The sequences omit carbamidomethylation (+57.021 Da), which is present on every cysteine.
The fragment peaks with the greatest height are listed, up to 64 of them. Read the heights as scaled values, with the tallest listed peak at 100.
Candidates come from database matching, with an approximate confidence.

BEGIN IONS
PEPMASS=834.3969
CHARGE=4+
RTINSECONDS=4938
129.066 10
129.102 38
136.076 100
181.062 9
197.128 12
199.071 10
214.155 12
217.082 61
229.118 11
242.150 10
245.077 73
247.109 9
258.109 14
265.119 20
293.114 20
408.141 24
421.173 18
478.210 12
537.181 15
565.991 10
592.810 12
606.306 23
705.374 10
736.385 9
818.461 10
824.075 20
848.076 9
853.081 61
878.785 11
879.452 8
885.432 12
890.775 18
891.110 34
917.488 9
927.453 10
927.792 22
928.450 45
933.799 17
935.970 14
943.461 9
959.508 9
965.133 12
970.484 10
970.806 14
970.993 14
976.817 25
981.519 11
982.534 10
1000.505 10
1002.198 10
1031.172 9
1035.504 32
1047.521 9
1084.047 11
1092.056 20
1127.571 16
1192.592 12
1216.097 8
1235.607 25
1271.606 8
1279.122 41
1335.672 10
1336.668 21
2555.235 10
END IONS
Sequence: DEYEQLSSEALEAGRICCNKYLVKNCGK
Estimated probability: 99%
Modified residues: only the fixed ones
Theoretical neutral mass: 3333.5428 Da
Error: +4.7 ppm
Matched intensity: 64%
Bond coverage: 15 of 27
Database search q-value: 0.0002
Source protein: Large ribosomal subunit protein uL16 (LOC113504531, A0A7E5WQP8)
Residues: 55-82
Organism: Trichoplusia ni
Measured neutral mass: 3333.558 Da
Annotation:
129.066: internal-AG
129.102: y1-H2O
136.076: imm. Y
214.155: internal-QL-CO
217.082: a2
242.150: internal-QL
245.077: b2
258.109: internal-EQ
265.119: internal-EY-CO
293.114: internal-EY
408.141: b3
421.173: internal-YEQ
478.210: y4
537.181: b4
606.306: y5
705.374: y6
818.461: y7
824.075: y21 3+
853.081: y22 3+
890.775: y23 3+
891.110: y23 3+ iso1
970.993: y16 2+
981.519: y8
1035.504: y17 2+
1092.056: y18 2+
1127.571: y19 2+
1235.607: y21 2+
1279.122: y22 2+
1335.672: y23 2+

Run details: The biological material was derived from Trichoplusia ni. Sample conditions: strain: High Five cells; material: purified recombinant human UBR4/KCMF1/CALM1 complex with copurified insect proteins; extract: HisTrap affinity and size-exclusion purification. Proteins were subjected to digestion with Asp-N. Fragmentation: HCD; instrument: Orbitrap Exploris 480.